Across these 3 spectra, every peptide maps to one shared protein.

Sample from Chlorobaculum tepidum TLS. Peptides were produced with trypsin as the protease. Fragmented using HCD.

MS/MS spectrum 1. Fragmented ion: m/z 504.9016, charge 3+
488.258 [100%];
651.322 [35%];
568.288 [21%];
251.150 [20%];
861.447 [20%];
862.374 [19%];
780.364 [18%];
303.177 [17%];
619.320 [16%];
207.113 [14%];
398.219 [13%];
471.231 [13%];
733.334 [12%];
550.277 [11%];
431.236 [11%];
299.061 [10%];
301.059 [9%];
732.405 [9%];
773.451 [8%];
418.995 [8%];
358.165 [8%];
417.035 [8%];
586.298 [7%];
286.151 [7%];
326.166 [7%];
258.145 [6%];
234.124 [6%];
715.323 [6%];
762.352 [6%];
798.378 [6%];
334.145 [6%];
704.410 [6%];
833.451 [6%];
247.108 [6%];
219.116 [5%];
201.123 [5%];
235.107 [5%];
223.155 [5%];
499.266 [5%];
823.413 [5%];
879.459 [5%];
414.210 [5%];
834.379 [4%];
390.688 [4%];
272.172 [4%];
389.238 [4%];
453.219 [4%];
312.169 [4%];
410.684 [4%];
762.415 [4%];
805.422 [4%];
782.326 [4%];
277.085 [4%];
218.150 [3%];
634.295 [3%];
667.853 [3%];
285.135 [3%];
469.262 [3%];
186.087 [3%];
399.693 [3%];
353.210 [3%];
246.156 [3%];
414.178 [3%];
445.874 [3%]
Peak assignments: 246.16 -> y2 | 303.18 -> y3 | 431.24 -> y4 | 488.26 -> y5 | 651.32 -> y6 | 326.17 -> y6^2 | 780.36 -> y7 | 390.69 -> y7^2 | 251.15 -> b2 | 398.22 -> b3 | 499.27 -> b4 | 586.30 -> b5 | 733.33 -> b6 | 862.37 -> b7 | 286.15 -> y3-NH3 | 414.21 -> y4-NH3 | 471.23 -> y5-NH3 | 634.30 -> y6-NH3 | 762.35 -> y7-H2O | 568.29 -> b5-H2O | 715.32 -> b6-H2O | 358.17 -> b6-H2O^2 | 798.38 -> b7-CH4SO | 223.16 -> a2 | 834.38 -> a7 | 186.09 -> internal GQ | 277.09 -> internal M[+15.9949]E | 285.14 -> internal HF
Ranked matches:
1) IHFTSM[+15.9949]EYGQGAR (confidence 99%)

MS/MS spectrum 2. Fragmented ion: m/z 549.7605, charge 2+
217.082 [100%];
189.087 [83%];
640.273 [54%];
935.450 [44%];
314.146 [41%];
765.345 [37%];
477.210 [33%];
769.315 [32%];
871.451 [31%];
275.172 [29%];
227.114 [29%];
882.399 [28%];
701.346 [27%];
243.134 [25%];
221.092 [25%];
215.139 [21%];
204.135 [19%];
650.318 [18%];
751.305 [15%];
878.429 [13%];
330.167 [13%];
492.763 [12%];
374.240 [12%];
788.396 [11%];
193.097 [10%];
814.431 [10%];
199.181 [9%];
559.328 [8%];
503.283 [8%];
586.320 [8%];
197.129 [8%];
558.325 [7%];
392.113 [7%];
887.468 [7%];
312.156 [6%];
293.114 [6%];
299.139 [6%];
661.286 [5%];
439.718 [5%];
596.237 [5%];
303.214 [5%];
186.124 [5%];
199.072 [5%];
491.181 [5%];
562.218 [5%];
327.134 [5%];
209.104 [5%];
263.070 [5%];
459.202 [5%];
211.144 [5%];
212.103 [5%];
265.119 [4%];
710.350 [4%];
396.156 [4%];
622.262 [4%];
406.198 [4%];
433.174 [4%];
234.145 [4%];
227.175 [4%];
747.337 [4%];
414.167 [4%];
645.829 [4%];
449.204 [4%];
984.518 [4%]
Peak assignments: 204.14 -> y2 | 275.17 -> y3 | 374.24 -> y4 | 503.28 -> y5 | 650.32 -> y6 | 765.35 -> y7 | 878.43 -> y8 | 439.72 -> y8^2 | 935.45 -> y9 | 221.09 -> b2 | 449.20 -> b4 | 596.24 -> b5 | 186.12 -> y2-H2O | 586.32 -> y6-CH4SO | 701.35 -> y7-CH4SO | 747.34 -> y7-H2O | 814.43 -> y8-CH4SO | 871.45 -> y9-CH4SO | 661.29 -> b6-CH4SO | 193.10 -> a2 | 392.11 -> internal DM[+15.9949]E | 433.17 -> internal GLDM[+15.9949] | 491.18 -> internal DM[+15.9949]EV
Ranked matches:
1) YGLDM[+15.9949]EVAGK (confidence 99%)
Likely also present: SELEYYSAH [z=2] - 217.08 -> b2 | 227.11 -> y2 | 314.15 -> y3 | 330.17 -> b3 | 477.21 -> y4 | 640.27 -> y5 | 769.32 -> y6 | 882.40 -> y7

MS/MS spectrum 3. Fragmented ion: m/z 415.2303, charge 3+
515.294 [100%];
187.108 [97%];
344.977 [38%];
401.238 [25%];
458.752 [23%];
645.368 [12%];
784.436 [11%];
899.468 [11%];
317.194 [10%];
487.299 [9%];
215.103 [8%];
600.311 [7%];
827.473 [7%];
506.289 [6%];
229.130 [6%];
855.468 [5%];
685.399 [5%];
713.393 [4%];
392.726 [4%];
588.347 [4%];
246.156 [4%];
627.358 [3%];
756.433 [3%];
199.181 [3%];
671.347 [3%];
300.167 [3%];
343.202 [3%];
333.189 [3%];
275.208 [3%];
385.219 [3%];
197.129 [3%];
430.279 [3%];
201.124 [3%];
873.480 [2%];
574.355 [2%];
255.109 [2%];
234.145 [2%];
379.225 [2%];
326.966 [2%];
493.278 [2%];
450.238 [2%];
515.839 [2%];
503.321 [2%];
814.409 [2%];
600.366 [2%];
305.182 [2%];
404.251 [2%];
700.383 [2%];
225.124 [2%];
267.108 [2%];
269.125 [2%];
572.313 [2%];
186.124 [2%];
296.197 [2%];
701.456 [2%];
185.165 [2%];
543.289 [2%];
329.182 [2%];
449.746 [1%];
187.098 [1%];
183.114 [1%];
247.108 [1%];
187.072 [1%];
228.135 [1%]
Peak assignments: 246.16 -> y2 | 317.19 -> y3 | 430.28 -> y4 | 487.30 -> y5 | 588.35 -> y6 | 645.37 -> y7 | 401.24 -> y8^2 | 458.75 -> y9^2 | 515.29 -> y10^2 | 215.10 -> b2 | 814.41 -> b8 | 229.13 -> y2-NH3 | 627.36 -> y7-H2O | 784.44 -> y8-NH3 | 392.73 -> y8-NH3^2 | 899.47 -> y9-NH3 | 449.75 -> y9-H2O^2 | 450.24 -> y9-NH3^2 | 506.29 -> y10-H2O^2 | 187.11 -> a2 | 329.18 -> internal GTGI | 385.22 -> internal IDR
Ranked matches:
1) DVIDRGTGIAAR (confidence 99%)

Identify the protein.
Penicillin-binding protein 1 (ponA, Q8KFZ4).

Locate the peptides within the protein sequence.
DVIDRGTGIAAR (579-590), YGLDMEVAGK (593-602), IHFTSMEYGQGAR (634-646).

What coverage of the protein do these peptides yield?
That is 35 of 763 residues, so 5%.